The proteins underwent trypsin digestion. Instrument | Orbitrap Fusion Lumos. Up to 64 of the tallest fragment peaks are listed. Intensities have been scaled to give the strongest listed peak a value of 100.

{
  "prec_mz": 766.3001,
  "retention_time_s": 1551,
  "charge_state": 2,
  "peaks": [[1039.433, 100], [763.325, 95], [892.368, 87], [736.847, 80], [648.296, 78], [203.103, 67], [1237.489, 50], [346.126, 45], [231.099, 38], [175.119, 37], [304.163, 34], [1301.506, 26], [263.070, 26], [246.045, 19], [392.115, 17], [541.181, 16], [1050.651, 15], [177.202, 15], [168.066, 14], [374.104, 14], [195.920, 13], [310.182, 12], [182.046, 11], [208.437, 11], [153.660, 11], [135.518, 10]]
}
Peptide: TEDM[Oxidation]FEDSQEER
Reliability: high
Competing matches: none
Calculated monoisotopic mass: 1530.5780 Da
Mass error: +5.0 ppm
Share of listed intensity explained: 70%
Annotation: 175.119: y1, 304.163: y2, 648.296: y5, 763.325: y6, 892.368: y7, 1039.433: y8, 1301.506: y10, 231.099: b2, 346.126: b3, 203.103: a2, 263.070: internal DM[Oxidation], 374.104: internal EDM[Oxidation]-H2O, 392.115: internal EDM[Oxidation]